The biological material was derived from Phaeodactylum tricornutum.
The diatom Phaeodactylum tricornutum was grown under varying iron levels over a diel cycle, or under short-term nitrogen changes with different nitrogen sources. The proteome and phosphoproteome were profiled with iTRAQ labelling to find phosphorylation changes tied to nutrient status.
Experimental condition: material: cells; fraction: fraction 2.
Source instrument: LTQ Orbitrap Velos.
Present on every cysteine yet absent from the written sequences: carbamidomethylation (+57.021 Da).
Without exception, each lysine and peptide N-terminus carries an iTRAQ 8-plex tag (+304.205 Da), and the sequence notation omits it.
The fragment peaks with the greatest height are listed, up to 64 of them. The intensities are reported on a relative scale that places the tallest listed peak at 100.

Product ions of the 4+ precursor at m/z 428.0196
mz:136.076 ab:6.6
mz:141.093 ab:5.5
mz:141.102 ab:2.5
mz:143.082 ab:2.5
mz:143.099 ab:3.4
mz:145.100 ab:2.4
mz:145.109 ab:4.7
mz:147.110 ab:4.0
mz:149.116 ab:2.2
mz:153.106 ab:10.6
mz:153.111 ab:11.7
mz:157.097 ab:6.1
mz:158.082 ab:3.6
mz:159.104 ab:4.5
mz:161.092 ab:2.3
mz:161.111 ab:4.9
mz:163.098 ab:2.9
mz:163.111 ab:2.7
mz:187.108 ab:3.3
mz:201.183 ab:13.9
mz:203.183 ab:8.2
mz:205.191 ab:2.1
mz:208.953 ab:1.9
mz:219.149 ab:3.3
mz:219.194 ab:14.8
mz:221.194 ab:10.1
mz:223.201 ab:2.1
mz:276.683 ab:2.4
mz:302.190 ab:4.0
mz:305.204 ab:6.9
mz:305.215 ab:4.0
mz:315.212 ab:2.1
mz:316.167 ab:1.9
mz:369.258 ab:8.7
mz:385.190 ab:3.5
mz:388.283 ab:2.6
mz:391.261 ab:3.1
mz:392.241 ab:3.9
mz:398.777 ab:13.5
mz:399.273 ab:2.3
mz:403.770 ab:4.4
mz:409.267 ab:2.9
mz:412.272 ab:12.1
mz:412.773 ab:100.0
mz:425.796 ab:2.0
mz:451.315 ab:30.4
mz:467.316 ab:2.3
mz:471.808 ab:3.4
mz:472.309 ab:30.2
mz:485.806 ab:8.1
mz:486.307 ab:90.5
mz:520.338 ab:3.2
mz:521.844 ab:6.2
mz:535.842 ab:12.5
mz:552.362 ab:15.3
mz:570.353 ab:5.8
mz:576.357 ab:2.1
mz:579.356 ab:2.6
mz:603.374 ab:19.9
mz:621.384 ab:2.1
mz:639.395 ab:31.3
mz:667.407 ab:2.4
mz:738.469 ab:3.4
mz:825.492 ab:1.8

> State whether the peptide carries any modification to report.
Yes, this peptide carries oxidation on M2.

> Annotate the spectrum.
451.315 y1 +K | 552.362 y2 +T | 276.683 y2 2+ | 639.395 y3 +S | 738.469 y4 +V | 825.492 y5 +S | 369.258 b1 2+ +K | 486.307 b3 2+ +M(ox)S | 535.842 b4 2+ +V | 579.356 b5 2+ +S | 621.384 y3-H2O | 570.353 b5-H2O 2+ | 305.215 whole tag

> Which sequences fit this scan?
KM(ox)SVSTK (prob. 90%)